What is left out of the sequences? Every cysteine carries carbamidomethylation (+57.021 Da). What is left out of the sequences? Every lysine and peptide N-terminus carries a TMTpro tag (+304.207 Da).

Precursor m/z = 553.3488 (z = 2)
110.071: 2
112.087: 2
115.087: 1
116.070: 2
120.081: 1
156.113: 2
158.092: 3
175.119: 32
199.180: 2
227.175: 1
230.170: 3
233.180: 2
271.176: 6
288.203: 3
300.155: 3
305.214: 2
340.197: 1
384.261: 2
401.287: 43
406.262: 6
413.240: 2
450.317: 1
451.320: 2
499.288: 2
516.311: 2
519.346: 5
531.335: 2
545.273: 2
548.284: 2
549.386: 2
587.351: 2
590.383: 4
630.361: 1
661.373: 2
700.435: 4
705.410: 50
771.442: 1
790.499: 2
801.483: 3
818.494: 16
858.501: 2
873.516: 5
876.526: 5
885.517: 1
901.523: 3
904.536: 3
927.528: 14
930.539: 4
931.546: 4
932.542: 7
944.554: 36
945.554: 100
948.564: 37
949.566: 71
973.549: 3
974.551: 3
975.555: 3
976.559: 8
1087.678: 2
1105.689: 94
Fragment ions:
m/z 175.119: y1 +R
m/z 288.203: y2 +I
m/z 401.287: y3 +I
m/z 516.311: y4 +D
m/z 587.351: y5 +A
m/z 700.435: y6 +I
m/z 406.262: b1 +T
m/z 519.346: b2 +I
m/z 590.383: b3 +A
m/z 705.410: b4 +D
m/z 818.494: b5 +I
m/z 158.092: y1-NH3
m/z 271.176: y2-NH3
m/z 384.261: y3-NH3
m/z 499.288: y4-NH3
m/z 790.499: a5
m/z 1105.689: p
m/z 300.155: int IAD
m/z 413.240: int IADI
m/z 112.087: imm. R-NH3
m/z 305.214: intact tag
Top candidate: TIADIIR
ID confidence: 95%
Other contenders: TLADLIR, probability 5%
Mods: only the fixed ones | Elemental formula: C43[13C]7H89N11[15N]2O14 | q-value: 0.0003 | Measured neutral mass: 1104.683 Da | Stretches of unproven order: none

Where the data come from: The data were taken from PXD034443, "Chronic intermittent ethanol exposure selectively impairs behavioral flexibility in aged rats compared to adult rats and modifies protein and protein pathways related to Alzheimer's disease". This sample is of Rattus norvegicus origin. Sample details: material: hippocampus; time: aged (70 weeks old at start); tmt mix: ethanol gavage and water gavage rats; fraction: 8. Protein cleavage by trypsin. Mass spectrometer: Q Exactive HF.